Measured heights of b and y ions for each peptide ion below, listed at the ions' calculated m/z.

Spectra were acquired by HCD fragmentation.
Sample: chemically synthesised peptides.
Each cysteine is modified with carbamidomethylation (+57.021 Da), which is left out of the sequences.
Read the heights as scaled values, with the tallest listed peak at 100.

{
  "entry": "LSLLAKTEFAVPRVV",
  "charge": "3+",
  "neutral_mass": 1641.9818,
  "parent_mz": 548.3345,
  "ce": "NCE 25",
  "peaks": {"118.086": [2, "y1"],"201.123": [24, "b2"],"235.658": [11, "y4(2+)"],"285.192": [4, "y5(2+)"],"314.207": [6, "b3"],"373.256": [1, "y3"],"394.245": [2, "y7(2+)"],"427.292": [3, "b4"],"428.761": [2, "b8(2+)"],"470.309": [100, "y4"],"498.329": [3, "b5"],"502.295": [4, "b9(2+)"],"537.813": [7, "b10(2+)"],"569.377": [16, "y5"],"573.338": [8, "y10(2+)"],"587.348": [2, "b11(2+)"],"608.856": [31, "y11(2+)"],"626.424": [1, "b6"],"640.414": [17, "y6"],"665.398": [46, "y12(2+)"],"713.924": [1, "b13(2+)"],"721.940": [71, "y13(2+)"],"727.471": [1, "b7"],"763.459": [2, "b14(2+)"],"765.456": [58, "y14(2+)"],"787.482": [8, "y7"],"856.514": [6, "b8"],"916.525": [2, "y8"],"1003.582": [5, "b9"],"1017.573": [6, "y9"],"1074.619": [19, "b10"],"1173.688": [1, "b11"]}
}

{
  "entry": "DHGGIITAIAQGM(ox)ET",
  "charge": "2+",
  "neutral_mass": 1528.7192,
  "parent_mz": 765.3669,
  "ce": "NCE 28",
  "peaks": {"120.066": [3, "y1"],"249.108": [15, "y2"],"253.093": [18, "b2"],"310.115": [5, "b3"],"367.136": [11, "b4"],"383.198": [3, "b8(2+)"],"396.144": [15, "y3"],"439.740": [8, "b9(2+)"],"453.165": [24, "y4"],"475.259": [8, "b10(2+)"],"480.220": [44, "b5"],"539.288": [3, "b11(2+)"],"567.799": [30, "b12(2+)"],"581.224": [21, "y5"],"593.304": [43, "b6"],"641.316": [5, "b13(2+)"],"652.261": [51, "y6"],"694.352": [22, "b7"],"705.838": [3, "b14(2+)"],"765.389": [100, "b8"],"836.382": [5, "y8"],"878.473": [85, "b9"],"937.430": [5, "y9"],"949.510": [47, "b10"],"1050.514": [2, "y10"],"1077.569": [34, "b11"],"1134.590": [14, "b12"],"1281.626": [9, "b13"]}
}

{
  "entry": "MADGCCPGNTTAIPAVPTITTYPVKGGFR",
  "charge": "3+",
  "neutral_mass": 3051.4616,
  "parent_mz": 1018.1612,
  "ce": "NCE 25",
  "peaks": {"175.119": [3, "y1"],"203.085": [2, "b2"],"318.112": [4, "b3"],"375.133": [3, "b4"],"380.727": [3, "y7(2+)"],"436.230": [5, "y4"],"462.259": [2, "y8(2+)"],"512.782": [1, "y9(2+)"],"535.164": [8, "b5"],"563.306": [6, "y10(2+)"],"564.325": [2, "y5"],"619.848": [6, "y11(2+)"],"670.372": [2, "y12(2+)"],"695.195": [11, "b6"],"718.898": [100, "y13(2+)"],"760.446": [30, "y7"],"768.433": [9, "y14(2+)"],"803.951": [1, "y15(2+)"],"849.269": [3, "b8"],"852.478": [64, "y16(2+)"],"909.020": [7, "y17(2+)"],"923.510": [17, "y8"],"944.538": [5, "y18(2+)"],"963.312": [5, "b9"],"995.062": [6, "y19(2+)"],"1024.557": [14, "y9"],"1045.586": [6, "y20(2+)"],"1064.359": [3, "b10"],"1125.605": [26, "y10"],"1131.118": [2, "y22(2+)"],"1165.407": [2, "b11"],"1179.644": [36, "y23(2+)"],"1236.444": [12, "b12"],"1259.660": [6, "y24(2+)"],"1339.737": [5, "y12"],"1349.528": [21, "b13"],"1436.790": [72, "y13"],"1517.618": [3, "b15"],"1535.858": [3, "y14"],"1606.895": [2, "y15"],"1616.687": [6, "b16"],"1703.948": [32, "y16"],"1817.032": [1, "y17"]}
}

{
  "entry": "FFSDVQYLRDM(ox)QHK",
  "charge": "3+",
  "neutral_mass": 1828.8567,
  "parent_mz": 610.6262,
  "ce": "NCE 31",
  "peaks": {"147.113": [4, "y1"],"284.172": [4, "y2"],"295.144": [13, "b2"],"382.176": [2, "b3"],"472.243": [1, "y7(2+)"],"497.203": [1, "b4"],"553.774": [3, "y8(2+)"],"559.266": [4, "y4"],"617.803": [7, "y9(2+)"],"667.338": [16, "y10(2+)"],"674.293": [1, "y5"],"724.851": [11, "y11(2+)"],"768.367": [100, "y12(2+)"],"773.853": [1, "b12(2+)"],"830.394": [1, "y6"],"841.901": [23, "y13(2+)"],"943.478": [2, "y7"],"1106.541": [2, "y8"],"1234.600": [1, "y9"]}
}

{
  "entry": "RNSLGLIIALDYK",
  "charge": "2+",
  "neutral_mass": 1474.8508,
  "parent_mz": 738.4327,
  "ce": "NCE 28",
  "peaks": {"147.113": [22, "y1"],"271.151": [1, "b2"],"310.176": [100, "y2"],"321.190": [1, "b6(2+)"],"358.183": [1, "b3"],"377.732": [7, "b7(2+)"],"425.203": [21, "y3"],"434.274": [17, "b8(2+)"],"469.793": [18, "b9(2+)"],"471.267": [4, "b4"],"526.335": [4, "b10(2+)"],"528.289": [1, "b5"],"538.287": [12, "y4"],"583.848": [3, "b11(2+)"],"609.324": [20, "y5"],"641.373": [9, "b6"],"722.408": [11, "y6"],"754.457": [30, "b7"],"835.492": [4, "y7"],"867.541": [24, "b8"],"938.578": [21, "b9"],"948.576": [1, "y8"],"1005.598": [2, "y9"],"1051.662": [19, "b10"],"1118.682": [1, "y10"],"1166.689": [95, "b11"],"1205.714": [1, "y11"],"1319.757": [2, "y12"],"1329.753": [17, "b12"]}
}

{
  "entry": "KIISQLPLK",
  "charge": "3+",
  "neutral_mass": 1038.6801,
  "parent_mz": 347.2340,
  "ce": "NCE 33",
  "peaks": {"147.113": [87, "y1"],"179.128": [19, "y3(2+)"],"242.186": [15, "b2"],"260.197": [61, "y2"],"355.270": [29, "b3"],"357.250": [100, "y3"],"442.302": [14, "b4"],"470.334": [12, "y4"],"570.361": [22, "b5"]}
}

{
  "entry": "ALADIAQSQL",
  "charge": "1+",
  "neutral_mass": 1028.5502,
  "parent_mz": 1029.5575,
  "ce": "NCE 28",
  "peaks": {"185.128": [28, "b2"],"256.166": [16, "b3"],"260.160": [12, "y2"],"347.193": [14, "y3"],"371.193": [100, "b4"],"475.251": [9, "y4"],"484.277": [41, "b5"],"546.288": [8, "y5"],"555.314": [27, "b6"],"683.372": [13, "b7"],"770.404": [11, "b8"]}
}

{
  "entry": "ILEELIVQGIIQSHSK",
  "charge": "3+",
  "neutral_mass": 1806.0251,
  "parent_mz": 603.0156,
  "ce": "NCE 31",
  "peaks": {"147.113": [49, "y1"],"227.175": [100, "b2"],"234.145": [17, "y2"],"350.193": [12, "y6(2+)"],"356.218": [26, "b3"],"435.246": [8, "y8(2+)"],"458.236": [23, "y4"],"485.261": [57, "b4"],"499.275": [12, "y9(2+)"],"548.809": [19, "y10(2+)"],"586.294": [25, "y5"],"598.345": [43, "b5"],"605.351": [23, "y11(2+)"],"661.893": [18, "y12(2+)"],"699.378": [61, "y6"],"711.429": [14, "b6"],"726.414": [29, "y13(2+)"],"790.936": [58, "y14(2+)"],"812.462": [14, "y7"],"847.478": [24, "y15(2+)"],"869.484": [91, "y8"],"995.577": [22, "b9"],"997.543": [50, "y9"],"1096.611": [64, "y10"]}
}

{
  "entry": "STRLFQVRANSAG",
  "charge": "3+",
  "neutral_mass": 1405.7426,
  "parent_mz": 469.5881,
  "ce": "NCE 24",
  "peaks": {"147.076": [3, "y2"],"189.087": [1, "b2"],"234.108": [1, "y3"],"303.174": [1, "b5(2+)"],"345.188": [1, "b3"],"367.203": [2, "b6(2+)"],"416.737": [1, "b7(2+)"],"494.788": [1, "b8(2+)"],"530.307": [1, "b9(2+)"],"575.290": [1, "y6"],"587.328": [20, "b10(2+)"],"605.341": [1, "b5"],"609.839": [1, "y11(2+)"],"630.844": [100, "b11(2+)"],"666.363": [24, "b12(2+)"],"674.358": [1, "y7"],"733.399": [1, "b6"]}
}

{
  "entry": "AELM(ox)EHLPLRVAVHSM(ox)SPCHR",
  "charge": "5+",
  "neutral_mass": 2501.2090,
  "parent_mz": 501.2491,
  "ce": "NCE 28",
  "peaks": {"175.119": [21, "y1"],"201.087": [100, "b2"],"285.134": [13, "y4(2+)"],"312.178": [8, "y2"],"314.171": [5, "b3"],"328.650": [7, "y5(2+)"],"364.158": [6, "b6(2+)"],"420.700": [4, "b7(2+)"],"445.684": [39, "y7(2+)"],"514.213": [9, "y8(2+)"],"554.949": [87, "y14(3+)"],"569.261": [39, "y4"],"592.643": [23, "y15(3+)"],"638.330": [32, "y16(3+)"],"645.326": [9, "b17(3+)"],"656.293": [26, "y5"],"681.344": [68, "y17(3+)"],"730.356": [35, "y18(3+)"],"731.020": [26, "b19(3+)"],"738.406": [7, "b13(2+)"],"831.919": [11, "y14(2+)"]}
}

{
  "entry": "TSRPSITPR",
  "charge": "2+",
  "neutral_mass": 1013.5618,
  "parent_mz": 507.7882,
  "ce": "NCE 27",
  "peaks": {"175.119": [13, "y1"],"189.087": [7, "b2"],"272.172": [8, "y2"],"335.698": [9, "y6(2+)"],"345.188": [50, "b3"],"372.206": [4, "b7(2+)"],"413.748": [5, "y7(2+)"],"457.264": [4, "y8(2+)"],"573.336": [4, "y5"],"642.357": [6, "b6"],"670.388": [100, "y6"],"743.405": [47, "b7"],"840.457": [3, "b8"]}
}